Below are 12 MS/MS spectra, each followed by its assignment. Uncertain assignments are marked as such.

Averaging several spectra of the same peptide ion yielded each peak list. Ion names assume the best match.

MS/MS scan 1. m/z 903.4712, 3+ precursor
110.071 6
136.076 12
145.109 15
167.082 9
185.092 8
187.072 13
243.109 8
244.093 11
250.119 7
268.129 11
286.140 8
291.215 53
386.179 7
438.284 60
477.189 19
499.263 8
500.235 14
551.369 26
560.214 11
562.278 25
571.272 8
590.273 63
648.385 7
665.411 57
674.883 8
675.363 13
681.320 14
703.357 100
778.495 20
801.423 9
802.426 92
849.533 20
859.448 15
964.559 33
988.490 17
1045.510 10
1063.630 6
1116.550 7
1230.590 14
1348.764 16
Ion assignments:
| m/z | ion |
|---|---|
| 291.215 | y1+ |
| 438.284 | y2+ |
| 551.369 | y3+ |
| 665.411 | y4+ |
| 778.495 | y5+ |
| 849.533 | y6+ |
| 964.559 | y7+ |
| 1063.630 | y8+ |
| 1348.764 | y11+ |
| 674.883 | y11++ |
| 648.385 | y4-NH3+ |
| 243.109 | int GAN |
| 244.093 | int GEG |
| 268.129 | int VGE-H2O |
| 286.140 | int VGE |
| 500.235 | int PSTVD |
| 571.272 | int PSTVDA |
| 145.109 | whole tag |
Call: [iTRAQ4plex]-NGC[Carbamidomethyl]ILVGEGANMPSTVDAINLFK[iTRAQ4plex] (prob. 90%)
Monoisotopic mass: 2707.3917 Da

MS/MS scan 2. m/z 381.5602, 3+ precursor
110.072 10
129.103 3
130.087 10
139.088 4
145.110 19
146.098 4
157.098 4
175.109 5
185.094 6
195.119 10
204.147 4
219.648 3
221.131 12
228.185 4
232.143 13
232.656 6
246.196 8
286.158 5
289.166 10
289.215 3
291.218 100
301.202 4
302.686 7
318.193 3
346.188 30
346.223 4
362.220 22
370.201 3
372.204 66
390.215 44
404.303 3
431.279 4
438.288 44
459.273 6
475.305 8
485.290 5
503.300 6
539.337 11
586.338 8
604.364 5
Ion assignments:
| m/z | ion |
|---|---|
| 291.218 | y1+ |
| 438.288 | y2+ |
| 219.648 | y2++ |
| 539.337 | y3+ |
| 232.143 | b1+ |
| 289.166 | b2+ |
| 390.215 | b3+ |
| 503.300 | b4+ |
| 372.204 | b3-H2O+ |
| 485.290 | b4-H2O+ |
| 586.338 | b5-H2O+ |
| 204.147 | a1+ |
| 362.220 | a3+ |
| 475.305 | a4+ |
| 145.110 | whole tag |
Call: [iTRAQ4plex]-SGTITTFK[iTRAQ4plex] (prob. 99%)
Monoisotopic mass: 1141.6587 Da

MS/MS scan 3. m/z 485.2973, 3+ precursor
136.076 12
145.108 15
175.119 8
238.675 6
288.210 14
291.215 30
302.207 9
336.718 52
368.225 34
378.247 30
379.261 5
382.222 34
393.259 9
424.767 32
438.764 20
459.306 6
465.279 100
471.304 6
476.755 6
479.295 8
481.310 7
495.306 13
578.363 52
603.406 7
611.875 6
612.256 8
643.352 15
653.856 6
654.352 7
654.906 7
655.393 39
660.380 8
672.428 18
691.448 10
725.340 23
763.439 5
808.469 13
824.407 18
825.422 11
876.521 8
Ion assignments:
| m/z | ion |
|---|---|
| 291.215 | y1+ |
| 378.247 | y2+ |
| 465.279 | y3+ |
| 578.363 | y4+ |
| 691.448 | y5+ |
| 611.875 | y8++ |
| 603.406 | b3+ |
| 302.207 | b3++ |
| 763.439 | b4+ |
| 382.222 | b4++ |
| 876.521 | b5+ |
| 438.764 | b5++ |
| 495.306 | b6++ |
| 479.295 | p-H2O+++ |
| 145.108 | whole tag |
Call: [iTRAQ4plex]-SK[iTRAQ4plex]VC[Carbamidomethyl]IISSK[iTRAQ4plex] (prob. 99%)
Monoisotopic mass: 1452.8700 Da

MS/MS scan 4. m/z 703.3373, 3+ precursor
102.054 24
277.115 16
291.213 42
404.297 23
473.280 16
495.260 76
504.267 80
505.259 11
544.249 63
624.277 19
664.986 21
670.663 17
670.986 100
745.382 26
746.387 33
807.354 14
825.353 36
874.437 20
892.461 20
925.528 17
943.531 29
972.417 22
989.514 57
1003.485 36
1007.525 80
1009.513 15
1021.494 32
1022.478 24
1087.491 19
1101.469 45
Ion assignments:
| m/z | ion |
|---|---|
| 291.213 | y1+ |
| 404.297 | y2+ |
| 1007.525 | y8+ |
| 504.267 | y8++ |
| 473.280 | b3+ |
| 825.353 | b6+ |
| 972.417 | b7+ |
| 1101.469 | b8+ |
| 892.461 | y7-H2O+ |
| 943.531 | y8-CH4SO+ |
| 989.514 | y8-H2O+ |
| 495.260 | y8-H2O++ |
| 807.354 | b6-H2O+ |
| 1003.485 | b8-H3PO4+ |
| 277.115 | int FE |
| 102.054 | imm E |
Call: [iTRAQ4plex]-SIQAS[Phospho]NFEPSGSM[Oxidation]QLK[iTRAQ4plex] (prob. 60%); alternatively [iTRAQ4plex]-S[Phospho]IQASNFEPSGSM[Oxidation]QLK[iTRAQ4plex] (prob. 15%); alternatively [iTRAQ4plex]-SIQASNFEPSGS[Phospho]M[Oxidation]QLK[iTRAQ4plex] (prob. 10%); alternatively [iTRAQ4plex]-SIQASNFEPS[Phospho]GSM[Oxidation]QLK[iTRAQ4plex] (prob. 5%)

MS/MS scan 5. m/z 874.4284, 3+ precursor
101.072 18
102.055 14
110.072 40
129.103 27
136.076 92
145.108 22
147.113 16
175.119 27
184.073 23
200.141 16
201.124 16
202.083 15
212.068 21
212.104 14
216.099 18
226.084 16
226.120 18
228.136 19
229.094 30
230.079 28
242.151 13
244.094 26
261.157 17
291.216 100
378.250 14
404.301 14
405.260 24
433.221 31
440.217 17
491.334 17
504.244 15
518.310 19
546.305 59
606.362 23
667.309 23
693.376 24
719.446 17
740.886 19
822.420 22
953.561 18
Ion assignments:
| m/z | ion |
|---|---|
| 291.216 | y1+ |
| 378.250 | y2+ |
| 491.334 | y3+ |
| 606.362 | y4+ |
| 719.446 | y5+ |
| 953.561 | y7+ |
| 440.217 | int PEVN |
| 102.055 | imm E |
| 110.072 | imm H |
| 145.108 | whole tag |
Call: [iTRAQ4plex]-RES[Phospho]IMEVPEVNC[Carbamidomethyl]PHIDISK[iTRAQ4plex] (prob. 90%)
Monoisotopic mass: 2620.2634 Da

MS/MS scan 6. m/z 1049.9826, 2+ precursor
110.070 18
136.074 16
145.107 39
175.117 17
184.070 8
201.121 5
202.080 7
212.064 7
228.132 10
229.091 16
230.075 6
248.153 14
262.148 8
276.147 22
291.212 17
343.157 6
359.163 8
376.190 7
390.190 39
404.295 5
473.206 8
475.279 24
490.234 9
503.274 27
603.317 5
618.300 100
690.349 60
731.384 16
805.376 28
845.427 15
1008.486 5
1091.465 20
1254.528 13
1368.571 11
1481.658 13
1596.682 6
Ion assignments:
| m/z | ion |
|---|---|
| 175.117 | y1+ |
| 262.148 | y2+ |
| 376.190 | y3+ |
| 490.234 | y4+ |
| 603.317 | y5+ |
| 690.349 | y6+ |
| 805.376 | y7+ |
| 1091.465 | y10+ |
| 1254.528 | y11+ |
| 1368.571 | y12+ |
| 1481.658 | y13+ |
| 1596.682 | y14+ |
| 276.147 | b1+ |
| 390.190 | b2+ |
| 503.274 | b3+ |
| 618.300 | b4+ |
| 731.384 | b5+ |
| 845.427 | b6+ |
| 1008.486 | b7+ |
| 359.163 | y3-NH3+ |
| 473.206 | y4-NH3+ |
| 248.153 | a1+ |
| 475.279 | a3+ |
| 184.070 | int NS-H2O |
| 201.121 | int SL |
| 202.080 | int NS |
| 228.132 | int NL |
| 229.091 | int NN |
| 230.075 | int ND |
| 343.157 | int NLD |
| 136.074 | imm Y |
| 145.107 | whole tag |
Call: [iTRAQ4plex]-MNLDLNYGNDDSLNNSR (prob. 99%)
Monoisotopic mass: 2097.9507 Da

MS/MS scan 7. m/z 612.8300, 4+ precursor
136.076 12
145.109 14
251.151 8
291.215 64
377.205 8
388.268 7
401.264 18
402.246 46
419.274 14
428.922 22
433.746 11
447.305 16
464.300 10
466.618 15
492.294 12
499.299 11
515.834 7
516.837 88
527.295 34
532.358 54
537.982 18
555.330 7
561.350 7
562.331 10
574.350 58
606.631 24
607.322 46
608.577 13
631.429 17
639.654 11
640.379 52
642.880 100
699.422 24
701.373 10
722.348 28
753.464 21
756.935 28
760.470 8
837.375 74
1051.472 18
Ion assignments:
| m/z | ion |
|---|---|
| 291.215 | y1+ |
| 419.274 | y2+ |
| 532.358 | y3+ |
| 631.429 | y4+ |
| 760.470 | y5+ |
| 516.837 | y6++ |
| 574.350 | y7++ |
| 642.880 | y8++ |
| 428.922 | y8+++ |
| 699.422 | y9++ |
| 466.618 | y9+++ |
| 756.935 | y10++ |
| 537.982 | y11+++ |
| 492.294 | b3+ |
| 607.322 | b4+ |
| 722.348 | b5+ |
| 837.375 | b6+ |
| 1051.472 | b8+ |
| 606.631 | b13+++ |
| 639.654 | b14+++ |
| 401.264 | y2-H2O+ |
| 402.246 | y2-NH3+ |
| 464.300 | a3+ |
| 608.577 | p-NH3++++ |
| 251.151 | int IH |
| 145.109 | whole tag |
Call: [iTRAQ4plex]-SLFDDDVDIHDK[iTRAQ4plex]EVLQK[iTRAQ4plex] (prob. 99%)
Monoisotopic mass: 2447.2909 Da

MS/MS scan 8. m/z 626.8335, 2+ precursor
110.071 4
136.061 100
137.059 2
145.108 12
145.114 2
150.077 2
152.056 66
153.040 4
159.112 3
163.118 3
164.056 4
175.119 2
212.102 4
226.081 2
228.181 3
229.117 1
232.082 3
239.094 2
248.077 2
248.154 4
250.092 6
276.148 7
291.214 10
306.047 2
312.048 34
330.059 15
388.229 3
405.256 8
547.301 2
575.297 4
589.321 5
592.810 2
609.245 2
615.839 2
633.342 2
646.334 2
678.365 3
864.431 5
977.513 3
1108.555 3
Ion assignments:
| m/z | ion |
|---|---|
| 291.214 | y1+ |
| 405.256 | y2+ |
| 678.365 | y4+ |
| 864.431 | y6+ |
| 977.513 | y7+ |
| 276.148 | b1+ |
| 575.297 | b4+ |
| 646.334 | b5+ |
| 388.229 | y2-NH3+ |
| 589.321 | y3-H2O+ |
| 248.154 | a1+ |
| 547.301 | a4+ |
| 145.108 | whole tag |
Call: [iTRAQ4plex]-MIGEAW[Oxidation]NK[iTRAQ4plex] (prob. 90%)
Monoisotopic mass: 1251.6525 Da

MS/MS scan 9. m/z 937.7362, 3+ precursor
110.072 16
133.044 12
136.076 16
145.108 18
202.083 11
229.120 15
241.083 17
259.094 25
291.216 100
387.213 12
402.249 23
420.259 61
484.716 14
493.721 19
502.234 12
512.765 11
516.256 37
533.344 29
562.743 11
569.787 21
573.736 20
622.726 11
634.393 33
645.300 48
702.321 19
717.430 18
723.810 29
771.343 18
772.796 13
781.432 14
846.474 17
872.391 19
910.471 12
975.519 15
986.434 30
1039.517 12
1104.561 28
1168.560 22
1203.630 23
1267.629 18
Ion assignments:
| m/z | ion |
|---|---|
| 291.216 | y1+ |
| 420.259 | y2+ |
| 533.344 | y3+ |
| 634.393 | y4+ |
| 781.432 | y5+ |
| 910.471 | y6+ |
| 1039.517 | y7+ |
| 1168.560 | y8+ |
| 1267.629 | y9+ |
| 387.213 | b2+ |
| 516.256 | b3+ |
| 645.300 | b4+ |
| 702.321 | b5+ |
| 402.249 | y2-H2O+ |
| 717.430 | y5-CH4SO+ |
| 846.474 | y6-CH4SO+ |
| 975.519 | y7-CH4SO+ |
| 1104.561 | y8-CH4SO+ |
| 1203.630 | y9-CH4SO+ |
| 771.343 | b6-H3PO4+ |
| 872.391 | b7-H3PO4+ |
| 986.434 | b8-H3PO4+ |
| 202.083 | int SN |
| 229.120 | int VE |
| 241.083 | int EE-H2O |
| 259.094 | int EE |
| 133.044 | imm C(cam) |
| 145.108 | whole tag |
Call: [iTRAQ4plex]-NQEEGS[Phospho]TNC[Carbamidomethyl]SNVVEEEM[Oxidation]TLEK[iTRAQ4plex] (prob. 85%); alternatively [iTRAQ4plex]-NQEEGST[Phospho]NC[Carbamidomethyl]SNVVEEEM[Oxidation]TLEK[iTRAQ4plex] (prob. 15%)
Monoisotopic mass: 2810.1867 Da

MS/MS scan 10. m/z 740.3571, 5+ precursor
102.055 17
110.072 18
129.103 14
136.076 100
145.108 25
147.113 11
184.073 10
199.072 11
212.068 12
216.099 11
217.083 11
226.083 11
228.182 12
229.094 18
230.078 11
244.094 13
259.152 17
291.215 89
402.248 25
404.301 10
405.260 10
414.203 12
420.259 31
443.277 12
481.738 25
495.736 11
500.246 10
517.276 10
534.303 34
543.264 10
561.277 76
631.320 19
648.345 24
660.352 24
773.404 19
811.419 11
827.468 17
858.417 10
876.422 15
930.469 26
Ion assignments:
| m/z | ion |
|---|---|
| 291.215 | y1+ |
| 420.259 | y2+ |
| 534.303 | y3+ |
| 648.345 | y4+ |
| 811.419 | y5+ |
| 259.152 | b1+ |
| 561.277 | b4+ |
| 660.352 | b5+ |
| 876.422 | b7+ |
| 402.248 | y2-H2O+ |
| 517.276 | y3-NH3+ |
| 631.320 | y4-NH3+ |
| 543.264 | b4-H2O+ |
| 858.417 | b7-H2O+ |
| 199.072 | int SE-H2O |
| 216.099 | int NE-CO |
| 217.083 | int SE |
| 226.083 | int NE-H2O |
| 229.094 | int NN |
| 244.094 | int NE |
| 102.055 | imm E |
| 136.076 | imm Y |
| 145.108 | whole tag |
Call: [iTRAQ4plex]-NTSNVSEVVK[iTRAQ4plex]ES[Phospho]EEK[iTRAQ4plex]NELQDDYNNEK[iTRAQ4plex] (prob. 70%); alternatively [iTRAQ4plex]-NTSNVS[Phospho]EVVK[iTRAQ4plex]ESEEK[iTRAQ4plex]NELQDDYNNEK[iTRAQ4plex] (prob. 15%)

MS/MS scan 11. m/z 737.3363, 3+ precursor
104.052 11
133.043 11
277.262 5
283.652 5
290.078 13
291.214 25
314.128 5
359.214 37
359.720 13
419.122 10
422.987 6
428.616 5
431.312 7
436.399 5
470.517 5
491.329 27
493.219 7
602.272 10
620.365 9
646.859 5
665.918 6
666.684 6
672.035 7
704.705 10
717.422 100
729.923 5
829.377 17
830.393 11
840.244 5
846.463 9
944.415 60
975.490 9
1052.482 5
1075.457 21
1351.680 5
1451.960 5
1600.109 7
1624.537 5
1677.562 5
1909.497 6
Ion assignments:
| m/z | ion |
|---|---|
| 291.214 | y1+ |
| 491.329 | y3+ |
| 620.365 | y4+ |
| 717.422 | y5+ |
| 359.214 | y5++ |
| 846.463 | y6+ |
| 975.490 | y7+ |
| 602.272 | b4+ |
| 829.377 | b6+ |
| 944.415 | b7+ |
| 1075.457 | b8+ |
| 290.078 | int C[Carbamidomethyl]E |
| 314.128 | int PES |
| 419.122 | int C[Carbamidomethyl]EE |
| 104.052 | imm M |
| 133.043 | imm C(cam) |
| 359.720 | y5++ isotope |
| 830.393 | b6+ isotope |
Call: [iTRAQ4plex]-NNDNNIDMC[Carbamidomethyl]EEPESIK[iTRAQ4plex] (prob. 99%)
Monoisotopic mass: 2208.9871 Da

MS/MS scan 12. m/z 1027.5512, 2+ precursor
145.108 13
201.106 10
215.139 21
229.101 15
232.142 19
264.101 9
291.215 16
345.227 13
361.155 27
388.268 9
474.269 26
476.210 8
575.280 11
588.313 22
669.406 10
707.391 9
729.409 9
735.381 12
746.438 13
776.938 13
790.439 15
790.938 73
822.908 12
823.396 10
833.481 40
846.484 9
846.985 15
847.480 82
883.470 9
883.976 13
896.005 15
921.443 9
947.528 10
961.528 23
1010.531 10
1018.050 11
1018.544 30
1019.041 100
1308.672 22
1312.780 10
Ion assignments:
| m/z | ion |
|---|---|
| 264.101 | y2+ |
| 361.155 | y3+ |
| 746.438 | y5+ |
| 232.142 | b1+ |
| 345.227 | b2+ |
| 474.269 | b3+ |
| 588.313 | b4+ |
| 735.381 | b5+ |
| 921.443 | b7+ |
| 1308.672 | b9+ |
| 790.938 | b10++ |
| 847.480 | b11++ |
| 896.005 | b12++ |
| 961.528 | b13++ |
| 729.409 | y5-NH3+ |
| 707.391 | a5+ |
| 1018.544 | p-H2O++ |
| 1019.041 | p-NH3++ |
| 201.106 | int PM-CO |
| 229.101 | int PM |
| 145.108 | whole tag |
Call: [iTRAQ4plex]-SIENFGEK[iTRAQ4plex]DK[iTRAQ4plex]LPMN (prob. 99%)
Monoisotopic mass: 2053.0879 Da

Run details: The analysed material came from Plasmodium falciparum. Precursors were fragmented using HCD.